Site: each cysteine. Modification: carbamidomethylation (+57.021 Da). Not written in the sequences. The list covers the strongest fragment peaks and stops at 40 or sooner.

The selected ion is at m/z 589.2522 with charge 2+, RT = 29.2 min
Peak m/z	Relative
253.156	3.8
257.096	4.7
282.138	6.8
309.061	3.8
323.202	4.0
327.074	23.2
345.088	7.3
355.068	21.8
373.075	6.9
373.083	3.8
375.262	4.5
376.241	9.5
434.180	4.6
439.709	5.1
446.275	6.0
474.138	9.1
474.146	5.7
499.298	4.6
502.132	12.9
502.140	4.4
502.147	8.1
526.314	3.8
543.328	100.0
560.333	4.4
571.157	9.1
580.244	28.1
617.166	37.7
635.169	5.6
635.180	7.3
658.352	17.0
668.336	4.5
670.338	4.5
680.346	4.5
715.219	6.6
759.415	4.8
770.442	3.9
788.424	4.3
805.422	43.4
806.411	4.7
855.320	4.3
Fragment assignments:
ion	m/z
a2	345.088
b2-H2O	355.068
b2	373.083
y4	446.275
b3-H2O	502.140
y5	543.328
p-H2O++	580.244
b4-H2O	617.166
b4	635.180
y6	658.352
y7	805.422
Putative peptide: EY(+79.97)FDPATVR, 99%
Formula: C50H73N12O19P | Mass error: +3.9 ppm | Share of listed intensity explained: 60% | Stretches of unproven order: E1-Y2, A6-R9

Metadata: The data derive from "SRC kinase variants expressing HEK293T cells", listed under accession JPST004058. Sample species: Homo sapiens. Lysate digested with EasyPep Mini kit; phosphopeptides enriched with High-Select TiO2 kit; LC-MS/MS. Sample details: strain: HEK293T; material: cell lysate; extract: TiO2 phosphopeptide enrichment. The enzyme used for digestion was trypsin.